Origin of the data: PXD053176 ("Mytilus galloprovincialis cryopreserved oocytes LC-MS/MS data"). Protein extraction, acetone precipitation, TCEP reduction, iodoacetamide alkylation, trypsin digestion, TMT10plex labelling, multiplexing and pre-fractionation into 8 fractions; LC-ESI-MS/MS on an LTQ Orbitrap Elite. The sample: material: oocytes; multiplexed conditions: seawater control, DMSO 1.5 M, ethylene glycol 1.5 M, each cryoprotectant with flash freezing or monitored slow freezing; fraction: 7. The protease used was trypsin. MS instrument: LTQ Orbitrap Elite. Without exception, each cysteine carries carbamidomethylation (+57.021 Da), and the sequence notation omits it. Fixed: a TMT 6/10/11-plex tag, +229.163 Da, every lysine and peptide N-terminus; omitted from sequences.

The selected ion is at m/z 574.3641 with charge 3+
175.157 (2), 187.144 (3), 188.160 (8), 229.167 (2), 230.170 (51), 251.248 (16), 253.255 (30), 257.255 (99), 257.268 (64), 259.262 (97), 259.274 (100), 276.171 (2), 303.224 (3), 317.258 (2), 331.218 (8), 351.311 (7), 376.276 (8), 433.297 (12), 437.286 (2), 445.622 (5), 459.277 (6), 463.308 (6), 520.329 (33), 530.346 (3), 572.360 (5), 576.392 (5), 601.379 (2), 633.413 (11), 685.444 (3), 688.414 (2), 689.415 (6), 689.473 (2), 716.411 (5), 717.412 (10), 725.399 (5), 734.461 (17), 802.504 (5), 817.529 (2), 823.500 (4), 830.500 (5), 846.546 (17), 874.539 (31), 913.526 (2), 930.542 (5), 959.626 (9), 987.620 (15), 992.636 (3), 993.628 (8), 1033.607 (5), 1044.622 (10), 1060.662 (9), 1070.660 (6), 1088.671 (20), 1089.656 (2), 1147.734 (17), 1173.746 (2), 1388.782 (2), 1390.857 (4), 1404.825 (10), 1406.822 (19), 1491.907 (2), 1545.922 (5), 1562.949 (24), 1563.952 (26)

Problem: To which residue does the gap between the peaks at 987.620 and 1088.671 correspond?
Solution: Here the gap is 101.051, a match for threonine (T) with its residue mass of 101.048.

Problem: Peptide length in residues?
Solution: 10 residues.

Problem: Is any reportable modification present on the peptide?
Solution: Nope.

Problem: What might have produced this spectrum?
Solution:
1. TKGEITISGK, 99%

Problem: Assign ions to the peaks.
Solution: cleaved tag 230.170; a1 303.224; b1 331.218; y1 376.276; y2 433.297; y3 520.329; b7^2 601.379; y4 633.413; y5 734.461; a4 846.546; b4 874.539; a5 959.626; b5 987.620; y8 1033.607; b6-18 1070.660; b6 1088.671; y9 1390.857

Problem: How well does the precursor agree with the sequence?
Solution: Theory gives m/z 574.3640; the error is then +0.1 ppm.

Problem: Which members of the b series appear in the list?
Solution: b1, b4, b5, b6 and b7.

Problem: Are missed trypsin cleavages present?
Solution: Yes, 1: after K2.

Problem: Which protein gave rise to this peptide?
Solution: Vitellinogen open beta-sheet domain-containing protein (MGAL_10B011716, A0A8B6HL13), residues 2535 to 2544; number of other genes with the same peptide: 2.